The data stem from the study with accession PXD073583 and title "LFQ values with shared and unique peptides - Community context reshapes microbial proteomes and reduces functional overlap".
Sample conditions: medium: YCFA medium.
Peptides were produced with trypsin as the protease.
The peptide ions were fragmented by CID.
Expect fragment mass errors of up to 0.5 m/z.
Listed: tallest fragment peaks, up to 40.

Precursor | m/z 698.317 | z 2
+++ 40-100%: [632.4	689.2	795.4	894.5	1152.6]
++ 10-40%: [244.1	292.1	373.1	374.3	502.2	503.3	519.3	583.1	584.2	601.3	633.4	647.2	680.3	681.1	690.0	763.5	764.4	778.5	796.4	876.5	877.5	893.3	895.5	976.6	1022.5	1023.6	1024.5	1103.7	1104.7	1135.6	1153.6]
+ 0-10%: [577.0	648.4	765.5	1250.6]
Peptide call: NEEEVYEELNK
Est. probability: 0.99
Close rivals: none
Chemical formula: C59H90N14O25 | Calculated monoisotopic mass: 1394.6202 Da | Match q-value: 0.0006 | From protein: Cell fate regulator YaaT, PSP1 superfamily (Controls sporulation, competence, biofilm development) (SAMN02745229_02939, A0A1M6AE41) | Measured neutral mass: 1394.619 Da
Marked peaks: y3 374.3 | y4 503.3 | y5 632.4 | y6 795.4 | y7 894.5 | y8 1023.6 | y9 1152.6 | y9++ 577.0 | b2 244.1 | b3 373.1 | b4 502.2 | b5 601.3 | b6 764.4 | b7 893.3 | b8 1022.5 | y6-NH3 778.5 | y7-H2O 876.5 | b9 or y9-NH3 1135.6 | prec-H2O++ 689.2 | y5 M+1 633.4 | b6 M+1 765.5 | y6 M+1 796.4 | y7 M+1 895.5 | y8 M+1 1024.5 | y9 M+1 1153.6